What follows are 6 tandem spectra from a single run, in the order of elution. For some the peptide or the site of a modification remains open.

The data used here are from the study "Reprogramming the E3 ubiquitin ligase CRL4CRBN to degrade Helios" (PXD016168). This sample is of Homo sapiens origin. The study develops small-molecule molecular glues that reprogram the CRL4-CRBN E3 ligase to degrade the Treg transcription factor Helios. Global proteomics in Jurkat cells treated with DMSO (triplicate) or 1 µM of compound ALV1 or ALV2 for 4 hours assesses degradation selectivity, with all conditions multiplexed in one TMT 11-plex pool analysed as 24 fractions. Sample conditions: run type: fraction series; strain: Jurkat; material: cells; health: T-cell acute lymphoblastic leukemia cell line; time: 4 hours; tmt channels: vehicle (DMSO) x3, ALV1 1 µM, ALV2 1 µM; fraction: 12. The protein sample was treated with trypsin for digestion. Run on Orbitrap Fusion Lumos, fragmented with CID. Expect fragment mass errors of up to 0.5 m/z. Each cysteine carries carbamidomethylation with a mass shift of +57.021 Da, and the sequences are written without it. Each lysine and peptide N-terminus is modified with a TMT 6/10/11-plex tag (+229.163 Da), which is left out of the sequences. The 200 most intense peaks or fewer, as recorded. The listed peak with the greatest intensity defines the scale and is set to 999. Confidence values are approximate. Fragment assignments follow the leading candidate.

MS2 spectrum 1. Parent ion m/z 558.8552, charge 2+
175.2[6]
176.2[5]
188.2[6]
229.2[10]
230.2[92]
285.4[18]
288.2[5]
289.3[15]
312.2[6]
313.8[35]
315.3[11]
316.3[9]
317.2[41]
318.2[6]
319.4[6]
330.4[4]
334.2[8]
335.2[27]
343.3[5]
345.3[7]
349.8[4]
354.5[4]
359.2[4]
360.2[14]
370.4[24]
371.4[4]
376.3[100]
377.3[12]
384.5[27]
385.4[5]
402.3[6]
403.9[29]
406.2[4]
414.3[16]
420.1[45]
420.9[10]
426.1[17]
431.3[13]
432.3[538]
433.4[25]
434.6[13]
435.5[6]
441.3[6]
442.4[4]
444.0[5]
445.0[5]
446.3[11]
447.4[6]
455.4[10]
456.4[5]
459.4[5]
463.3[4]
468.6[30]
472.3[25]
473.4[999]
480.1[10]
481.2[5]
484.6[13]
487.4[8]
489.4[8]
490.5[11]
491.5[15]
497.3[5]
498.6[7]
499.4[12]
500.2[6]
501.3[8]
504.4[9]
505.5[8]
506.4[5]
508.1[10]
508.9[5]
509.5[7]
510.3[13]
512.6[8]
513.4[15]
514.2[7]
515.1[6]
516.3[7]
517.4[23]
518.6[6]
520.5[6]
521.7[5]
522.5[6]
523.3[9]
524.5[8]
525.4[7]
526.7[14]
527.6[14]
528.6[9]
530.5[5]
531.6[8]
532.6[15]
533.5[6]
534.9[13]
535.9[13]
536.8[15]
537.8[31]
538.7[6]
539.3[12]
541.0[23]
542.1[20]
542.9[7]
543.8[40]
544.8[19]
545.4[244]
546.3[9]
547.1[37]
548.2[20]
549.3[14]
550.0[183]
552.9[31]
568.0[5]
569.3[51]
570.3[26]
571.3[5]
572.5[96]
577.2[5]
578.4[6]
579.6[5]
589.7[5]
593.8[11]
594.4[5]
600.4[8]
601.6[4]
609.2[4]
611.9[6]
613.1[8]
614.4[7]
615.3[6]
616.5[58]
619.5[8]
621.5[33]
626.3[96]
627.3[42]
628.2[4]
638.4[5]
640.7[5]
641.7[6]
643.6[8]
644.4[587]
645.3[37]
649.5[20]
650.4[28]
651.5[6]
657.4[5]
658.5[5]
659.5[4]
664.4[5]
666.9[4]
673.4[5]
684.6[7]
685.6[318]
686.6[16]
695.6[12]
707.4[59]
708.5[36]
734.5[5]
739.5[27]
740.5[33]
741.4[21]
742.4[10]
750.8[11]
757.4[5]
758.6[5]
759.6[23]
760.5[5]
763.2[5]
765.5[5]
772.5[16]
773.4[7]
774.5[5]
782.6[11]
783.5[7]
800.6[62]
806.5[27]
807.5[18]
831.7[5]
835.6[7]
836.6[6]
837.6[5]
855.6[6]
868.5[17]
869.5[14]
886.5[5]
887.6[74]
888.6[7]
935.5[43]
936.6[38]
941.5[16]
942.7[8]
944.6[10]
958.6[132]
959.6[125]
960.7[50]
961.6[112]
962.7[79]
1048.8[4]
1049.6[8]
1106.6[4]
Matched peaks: no ion series assigned
Top hit: no reliable match

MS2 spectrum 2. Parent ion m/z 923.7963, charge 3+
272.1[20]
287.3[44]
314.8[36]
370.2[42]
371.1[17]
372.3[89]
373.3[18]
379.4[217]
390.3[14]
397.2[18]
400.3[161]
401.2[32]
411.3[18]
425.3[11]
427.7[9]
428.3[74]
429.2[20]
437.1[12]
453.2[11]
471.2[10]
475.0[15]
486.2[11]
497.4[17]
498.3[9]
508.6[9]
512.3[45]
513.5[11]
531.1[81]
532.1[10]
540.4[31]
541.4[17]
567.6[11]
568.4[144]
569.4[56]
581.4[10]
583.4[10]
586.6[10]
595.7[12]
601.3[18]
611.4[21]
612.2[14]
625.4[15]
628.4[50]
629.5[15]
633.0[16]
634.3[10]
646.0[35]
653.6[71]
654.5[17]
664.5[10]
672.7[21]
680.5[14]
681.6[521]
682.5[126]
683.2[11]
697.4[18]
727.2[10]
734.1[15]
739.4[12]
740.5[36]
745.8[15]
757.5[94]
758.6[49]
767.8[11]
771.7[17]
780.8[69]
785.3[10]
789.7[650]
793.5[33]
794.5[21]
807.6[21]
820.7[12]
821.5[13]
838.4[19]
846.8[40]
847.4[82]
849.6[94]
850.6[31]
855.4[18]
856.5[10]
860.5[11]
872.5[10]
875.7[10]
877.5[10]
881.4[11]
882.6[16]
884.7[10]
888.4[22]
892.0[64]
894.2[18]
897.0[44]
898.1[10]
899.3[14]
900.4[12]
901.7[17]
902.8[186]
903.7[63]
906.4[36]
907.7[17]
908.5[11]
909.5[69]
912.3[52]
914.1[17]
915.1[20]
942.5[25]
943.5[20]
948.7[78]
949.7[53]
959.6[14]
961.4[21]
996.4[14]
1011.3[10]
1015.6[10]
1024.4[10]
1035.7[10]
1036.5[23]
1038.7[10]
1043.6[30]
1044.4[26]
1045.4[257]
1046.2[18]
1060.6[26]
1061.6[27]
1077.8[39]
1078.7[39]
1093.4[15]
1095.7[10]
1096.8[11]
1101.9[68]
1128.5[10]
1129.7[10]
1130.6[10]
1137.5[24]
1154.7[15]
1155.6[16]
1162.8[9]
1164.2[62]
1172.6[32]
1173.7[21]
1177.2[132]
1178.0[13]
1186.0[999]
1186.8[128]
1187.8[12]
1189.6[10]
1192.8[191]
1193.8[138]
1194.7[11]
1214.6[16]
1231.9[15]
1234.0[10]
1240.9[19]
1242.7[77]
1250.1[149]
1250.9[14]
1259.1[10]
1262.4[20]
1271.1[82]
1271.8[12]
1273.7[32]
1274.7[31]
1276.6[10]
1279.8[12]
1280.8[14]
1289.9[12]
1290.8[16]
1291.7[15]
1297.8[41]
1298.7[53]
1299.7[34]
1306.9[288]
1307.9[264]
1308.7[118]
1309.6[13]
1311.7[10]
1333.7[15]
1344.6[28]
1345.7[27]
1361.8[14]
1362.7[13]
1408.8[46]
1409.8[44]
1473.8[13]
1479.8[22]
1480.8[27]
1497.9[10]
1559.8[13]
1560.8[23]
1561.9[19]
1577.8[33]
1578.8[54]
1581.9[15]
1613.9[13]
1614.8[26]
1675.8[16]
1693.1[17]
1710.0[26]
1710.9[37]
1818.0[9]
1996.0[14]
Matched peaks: no ion series assigned
Top hit: unassigned

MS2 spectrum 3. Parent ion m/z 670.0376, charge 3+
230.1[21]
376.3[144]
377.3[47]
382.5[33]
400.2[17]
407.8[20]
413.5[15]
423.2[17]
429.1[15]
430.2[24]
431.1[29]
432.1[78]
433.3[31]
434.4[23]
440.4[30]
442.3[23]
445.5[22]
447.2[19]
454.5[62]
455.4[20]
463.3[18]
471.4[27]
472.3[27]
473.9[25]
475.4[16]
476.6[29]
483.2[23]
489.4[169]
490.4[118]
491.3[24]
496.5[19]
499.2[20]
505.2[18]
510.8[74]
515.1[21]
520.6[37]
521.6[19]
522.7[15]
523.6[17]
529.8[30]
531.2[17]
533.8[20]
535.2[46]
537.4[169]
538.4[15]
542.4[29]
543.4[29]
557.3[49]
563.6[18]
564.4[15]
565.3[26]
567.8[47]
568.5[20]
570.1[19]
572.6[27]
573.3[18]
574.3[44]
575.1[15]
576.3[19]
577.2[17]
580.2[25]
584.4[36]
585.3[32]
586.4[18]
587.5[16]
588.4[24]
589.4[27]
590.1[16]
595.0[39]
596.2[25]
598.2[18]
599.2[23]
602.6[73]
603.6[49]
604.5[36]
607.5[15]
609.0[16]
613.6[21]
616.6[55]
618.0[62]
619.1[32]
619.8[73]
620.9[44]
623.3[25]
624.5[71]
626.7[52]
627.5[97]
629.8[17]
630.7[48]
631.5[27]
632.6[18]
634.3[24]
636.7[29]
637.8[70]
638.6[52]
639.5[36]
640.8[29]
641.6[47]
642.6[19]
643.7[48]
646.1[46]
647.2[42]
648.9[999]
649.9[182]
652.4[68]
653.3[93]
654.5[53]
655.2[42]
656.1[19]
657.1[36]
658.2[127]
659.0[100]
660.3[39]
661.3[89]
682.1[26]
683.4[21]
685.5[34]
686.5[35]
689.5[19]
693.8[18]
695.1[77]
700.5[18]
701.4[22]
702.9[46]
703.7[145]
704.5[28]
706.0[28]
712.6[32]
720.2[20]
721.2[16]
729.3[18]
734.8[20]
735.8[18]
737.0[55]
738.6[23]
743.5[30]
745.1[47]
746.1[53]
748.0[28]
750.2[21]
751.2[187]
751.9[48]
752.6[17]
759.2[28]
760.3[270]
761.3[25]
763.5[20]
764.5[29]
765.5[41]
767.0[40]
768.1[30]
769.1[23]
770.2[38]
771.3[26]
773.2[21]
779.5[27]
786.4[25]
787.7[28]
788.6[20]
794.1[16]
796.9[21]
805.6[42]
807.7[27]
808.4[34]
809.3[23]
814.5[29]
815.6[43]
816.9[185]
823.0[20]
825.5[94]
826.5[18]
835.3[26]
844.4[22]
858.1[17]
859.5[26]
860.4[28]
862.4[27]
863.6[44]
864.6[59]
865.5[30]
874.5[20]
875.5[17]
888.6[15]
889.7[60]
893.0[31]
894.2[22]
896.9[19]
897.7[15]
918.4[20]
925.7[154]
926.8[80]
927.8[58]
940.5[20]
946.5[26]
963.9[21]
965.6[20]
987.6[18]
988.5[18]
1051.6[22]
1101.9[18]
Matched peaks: no ion series assigned
Top hit: no confident match

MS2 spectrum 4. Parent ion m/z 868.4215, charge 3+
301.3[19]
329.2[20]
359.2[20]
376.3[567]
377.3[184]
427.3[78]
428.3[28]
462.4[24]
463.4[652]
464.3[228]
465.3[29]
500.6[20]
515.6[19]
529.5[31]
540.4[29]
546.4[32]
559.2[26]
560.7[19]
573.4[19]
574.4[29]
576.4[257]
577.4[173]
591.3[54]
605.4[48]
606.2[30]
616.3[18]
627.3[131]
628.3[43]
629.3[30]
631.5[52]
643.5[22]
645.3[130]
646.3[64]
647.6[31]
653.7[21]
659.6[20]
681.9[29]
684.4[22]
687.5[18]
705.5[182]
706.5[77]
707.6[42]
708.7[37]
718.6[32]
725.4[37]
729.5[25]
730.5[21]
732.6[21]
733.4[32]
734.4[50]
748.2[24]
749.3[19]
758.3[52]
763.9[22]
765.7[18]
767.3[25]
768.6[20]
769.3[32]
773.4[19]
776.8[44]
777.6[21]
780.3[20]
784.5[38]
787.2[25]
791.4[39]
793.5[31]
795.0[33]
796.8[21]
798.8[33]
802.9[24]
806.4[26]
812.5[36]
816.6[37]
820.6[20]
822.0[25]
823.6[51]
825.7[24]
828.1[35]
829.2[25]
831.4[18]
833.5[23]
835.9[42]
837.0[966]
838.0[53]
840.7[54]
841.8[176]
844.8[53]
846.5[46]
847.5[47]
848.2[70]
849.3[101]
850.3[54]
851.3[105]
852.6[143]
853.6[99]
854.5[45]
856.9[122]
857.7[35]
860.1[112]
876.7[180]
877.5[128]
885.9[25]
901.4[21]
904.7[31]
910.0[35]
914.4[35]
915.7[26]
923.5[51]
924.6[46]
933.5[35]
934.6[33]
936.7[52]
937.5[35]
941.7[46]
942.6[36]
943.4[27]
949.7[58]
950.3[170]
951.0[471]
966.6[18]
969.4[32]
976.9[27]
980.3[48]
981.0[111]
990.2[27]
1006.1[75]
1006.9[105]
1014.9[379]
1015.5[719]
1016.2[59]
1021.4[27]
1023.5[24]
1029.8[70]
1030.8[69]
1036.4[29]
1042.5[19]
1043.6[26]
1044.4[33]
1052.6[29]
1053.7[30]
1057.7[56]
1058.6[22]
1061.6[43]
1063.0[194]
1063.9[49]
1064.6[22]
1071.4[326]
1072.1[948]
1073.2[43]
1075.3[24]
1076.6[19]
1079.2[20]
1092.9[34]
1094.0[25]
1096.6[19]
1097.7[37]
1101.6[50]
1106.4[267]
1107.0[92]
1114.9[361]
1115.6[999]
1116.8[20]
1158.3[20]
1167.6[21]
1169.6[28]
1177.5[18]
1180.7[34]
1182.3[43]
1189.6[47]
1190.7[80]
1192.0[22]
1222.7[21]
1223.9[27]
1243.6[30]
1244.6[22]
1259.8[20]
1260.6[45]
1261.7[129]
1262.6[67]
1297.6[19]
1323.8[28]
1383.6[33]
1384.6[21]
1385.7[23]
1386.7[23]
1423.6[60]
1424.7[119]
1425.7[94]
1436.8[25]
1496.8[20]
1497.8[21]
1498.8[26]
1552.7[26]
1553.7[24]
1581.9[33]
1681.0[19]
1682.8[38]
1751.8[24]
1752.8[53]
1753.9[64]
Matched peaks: no ion series assigned
Top hit: unidentified

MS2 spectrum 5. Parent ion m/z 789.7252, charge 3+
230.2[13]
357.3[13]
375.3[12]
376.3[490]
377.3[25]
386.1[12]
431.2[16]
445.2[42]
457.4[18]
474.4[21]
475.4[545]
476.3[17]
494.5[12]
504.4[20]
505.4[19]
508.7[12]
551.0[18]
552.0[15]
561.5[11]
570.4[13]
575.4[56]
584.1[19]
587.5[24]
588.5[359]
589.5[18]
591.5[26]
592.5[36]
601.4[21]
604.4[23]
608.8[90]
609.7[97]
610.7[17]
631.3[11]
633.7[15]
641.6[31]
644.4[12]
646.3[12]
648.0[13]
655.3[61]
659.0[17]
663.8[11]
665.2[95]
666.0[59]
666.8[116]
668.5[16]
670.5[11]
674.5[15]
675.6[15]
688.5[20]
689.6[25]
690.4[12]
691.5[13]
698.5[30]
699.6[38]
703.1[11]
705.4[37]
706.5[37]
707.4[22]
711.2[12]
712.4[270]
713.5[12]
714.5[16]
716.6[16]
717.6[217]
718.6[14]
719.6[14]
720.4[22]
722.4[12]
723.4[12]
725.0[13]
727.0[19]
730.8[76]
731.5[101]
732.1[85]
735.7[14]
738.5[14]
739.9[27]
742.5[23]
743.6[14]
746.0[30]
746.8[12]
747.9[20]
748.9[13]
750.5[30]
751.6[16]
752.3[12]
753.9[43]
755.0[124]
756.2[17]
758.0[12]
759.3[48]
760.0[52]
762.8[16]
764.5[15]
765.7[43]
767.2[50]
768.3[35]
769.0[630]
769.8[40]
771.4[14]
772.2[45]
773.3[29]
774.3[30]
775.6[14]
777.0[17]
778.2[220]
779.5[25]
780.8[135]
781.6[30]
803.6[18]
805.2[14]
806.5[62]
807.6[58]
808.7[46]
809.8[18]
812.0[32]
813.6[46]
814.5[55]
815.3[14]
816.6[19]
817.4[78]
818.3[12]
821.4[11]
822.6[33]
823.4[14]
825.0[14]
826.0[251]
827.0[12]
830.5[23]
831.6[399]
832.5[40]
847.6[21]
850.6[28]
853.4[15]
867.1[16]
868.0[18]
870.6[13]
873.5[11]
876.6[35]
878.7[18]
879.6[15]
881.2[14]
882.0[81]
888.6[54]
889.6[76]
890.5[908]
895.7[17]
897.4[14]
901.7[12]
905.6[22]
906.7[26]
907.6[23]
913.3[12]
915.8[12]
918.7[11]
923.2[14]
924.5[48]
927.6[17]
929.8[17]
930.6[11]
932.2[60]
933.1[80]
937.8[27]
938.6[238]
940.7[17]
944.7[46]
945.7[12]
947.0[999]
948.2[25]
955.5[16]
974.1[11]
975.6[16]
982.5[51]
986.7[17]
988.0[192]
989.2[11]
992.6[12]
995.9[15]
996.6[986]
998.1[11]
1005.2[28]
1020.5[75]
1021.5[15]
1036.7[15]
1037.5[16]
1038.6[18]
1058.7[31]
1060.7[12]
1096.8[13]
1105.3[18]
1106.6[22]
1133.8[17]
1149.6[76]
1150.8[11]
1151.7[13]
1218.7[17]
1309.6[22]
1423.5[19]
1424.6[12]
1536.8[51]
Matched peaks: no ion series assigned
Top hit: unidentified

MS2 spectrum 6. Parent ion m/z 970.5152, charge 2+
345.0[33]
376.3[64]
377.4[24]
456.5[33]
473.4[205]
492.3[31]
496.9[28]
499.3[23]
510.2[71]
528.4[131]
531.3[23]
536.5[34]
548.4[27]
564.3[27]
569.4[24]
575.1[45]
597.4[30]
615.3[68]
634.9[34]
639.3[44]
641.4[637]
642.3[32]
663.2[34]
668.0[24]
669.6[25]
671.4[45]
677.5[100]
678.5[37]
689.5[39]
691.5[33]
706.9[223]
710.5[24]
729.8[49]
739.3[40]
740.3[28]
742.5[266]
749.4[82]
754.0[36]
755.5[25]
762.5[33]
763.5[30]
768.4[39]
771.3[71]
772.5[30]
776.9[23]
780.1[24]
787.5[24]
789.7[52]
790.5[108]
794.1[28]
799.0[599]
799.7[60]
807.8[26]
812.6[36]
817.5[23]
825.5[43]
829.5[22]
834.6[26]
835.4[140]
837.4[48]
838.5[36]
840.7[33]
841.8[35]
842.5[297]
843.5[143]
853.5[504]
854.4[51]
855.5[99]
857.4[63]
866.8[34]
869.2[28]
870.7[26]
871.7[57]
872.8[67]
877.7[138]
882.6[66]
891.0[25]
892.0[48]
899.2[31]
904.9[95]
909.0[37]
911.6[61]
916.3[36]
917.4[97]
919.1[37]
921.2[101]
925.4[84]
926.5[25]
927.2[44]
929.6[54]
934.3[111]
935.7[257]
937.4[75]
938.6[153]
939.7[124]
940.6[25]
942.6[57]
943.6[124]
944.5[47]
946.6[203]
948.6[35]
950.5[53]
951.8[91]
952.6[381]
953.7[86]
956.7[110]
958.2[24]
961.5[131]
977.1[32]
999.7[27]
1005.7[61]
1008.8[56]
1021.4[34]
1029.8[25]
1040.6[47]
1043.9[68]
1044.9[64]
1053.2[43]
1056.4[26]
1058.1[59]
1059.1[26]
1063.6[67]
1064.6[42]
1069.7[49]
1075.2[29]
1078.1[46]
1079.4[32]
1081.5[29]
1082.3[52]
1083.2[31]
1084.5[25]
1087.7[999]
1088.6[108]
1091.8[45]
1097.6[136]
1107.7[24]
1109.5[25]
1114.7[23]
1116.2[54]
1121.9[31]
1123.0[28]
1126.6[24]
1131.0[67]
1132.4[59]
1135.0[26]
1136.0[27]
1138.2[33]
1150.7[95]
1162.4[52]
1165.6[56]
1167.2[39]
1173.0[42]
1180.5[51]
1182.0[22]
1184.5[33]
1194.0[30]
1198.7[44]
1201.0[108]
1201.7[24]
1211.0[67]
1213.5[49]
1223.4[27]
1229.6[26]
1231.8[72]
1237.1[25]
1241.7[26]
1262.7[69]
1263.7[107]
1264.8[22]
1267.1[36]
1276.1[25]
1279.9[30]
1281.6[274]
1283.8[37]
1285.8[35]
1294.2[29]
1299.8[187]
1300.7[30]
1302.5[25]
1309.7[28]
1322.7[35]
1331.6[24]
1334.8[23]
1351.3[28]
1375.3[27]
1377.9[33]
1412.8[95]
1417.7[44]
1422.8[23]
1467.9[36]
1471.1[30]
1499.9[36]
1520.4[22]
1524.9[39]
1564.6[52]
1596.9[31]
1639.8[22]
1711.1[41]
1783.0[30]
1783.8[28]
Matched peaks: no ion series assigned
Top hit: no confident match